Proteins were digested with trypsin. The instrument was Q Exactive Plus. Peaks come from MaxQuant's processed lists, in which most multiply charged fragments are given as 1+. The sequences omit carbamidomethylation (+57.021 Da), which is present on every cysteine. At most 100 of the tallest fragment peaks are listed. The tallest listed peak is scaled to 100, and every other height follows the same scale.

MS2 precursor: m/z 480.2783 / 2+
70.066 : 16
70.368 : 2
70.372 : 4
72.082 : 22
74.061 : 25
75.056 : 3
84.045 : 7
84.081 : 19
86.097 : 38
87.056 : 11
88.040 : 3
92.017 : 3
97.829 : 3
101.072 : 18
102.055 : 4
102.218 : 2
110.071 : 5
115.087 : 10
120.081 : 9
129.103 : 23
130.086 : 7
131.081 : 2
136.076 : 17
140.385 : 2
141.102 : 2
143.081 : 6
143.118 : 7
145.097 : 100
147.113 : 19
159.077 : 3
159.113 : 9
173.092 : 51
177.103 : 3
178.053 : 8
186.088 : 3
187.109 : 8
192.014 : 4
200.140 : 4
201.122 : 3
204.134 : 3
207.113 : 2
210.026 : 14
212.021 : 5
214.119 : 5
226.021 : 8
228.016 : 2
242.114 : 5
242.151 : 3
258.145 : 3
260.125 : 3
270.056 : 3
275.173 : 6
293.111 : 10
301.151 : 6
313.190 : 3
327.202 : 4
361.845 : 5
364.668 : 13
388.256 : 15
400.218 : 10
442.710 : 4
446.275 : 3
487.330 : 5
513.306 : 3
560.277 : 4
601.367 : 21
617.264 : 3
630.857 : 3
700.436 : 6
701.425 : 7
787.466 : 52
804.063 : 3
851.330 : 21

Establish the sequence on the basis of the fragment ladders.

A neutral mass of 958.542 Da follows from the precursor at m/z 480.2783 with charge 2+.

We read the y series from the C-terminus, starting from water plus a proton (19.018):
y1 147.113: +128.095 = K
y2 275.173: +128.060 = Q
y3 388.256: +113.083 = L/I
y4 487.330: +99.074 = V
y5 601.367: +114.037 = N
y6 700.436: +99.069 = V
y7 787.466: +87.030 = S
From the final y ion to the full peptide (MH+): 172.08 = a gap that fits A + T (order open)

b series (read from the N-terminus; start 1.007, a proton):
b2 173.092: +172.085 = a gap that fits A + T (order open)
b3 260.125: +87.033 = S

Together the steps give (172.085 Da)SVNVLQK, with each open stretch written as its mass. L is written for L/I.

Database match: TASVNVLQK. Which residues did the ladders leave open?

Gap 172.085 -> TA (172.085)
Peptide mass: 958.545 Da (calculated).

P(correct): 99%
Fragment matches: a2 145.097, y7 787.466, b2 173.092, immonium L/I 86.097, a1 74.061, y1-H2O 129.103, immonium V 72.082, y5 601.367, immonium K-NH3 84.081, y1 147.113, immonium Q 101.072, y3 388.256, immonium N 87.056, int(SVNV) 400.218, int(SV-CO) 159.113, int(SV) 187.109, y1-NH3 130.086, immonium Q-NH3 84.045, y6 700.436, y2 275.173, int(SVN) 301.151, int(VN) 214.119, b3-H2O 242.114, y4 487.330, int(NVL) 327.202, y2-NH3 258.145, b3 260.125, int(LQ) 242.151, int(VNV) 313.190, int(AS) 159.077, int(AS-CO) 131.081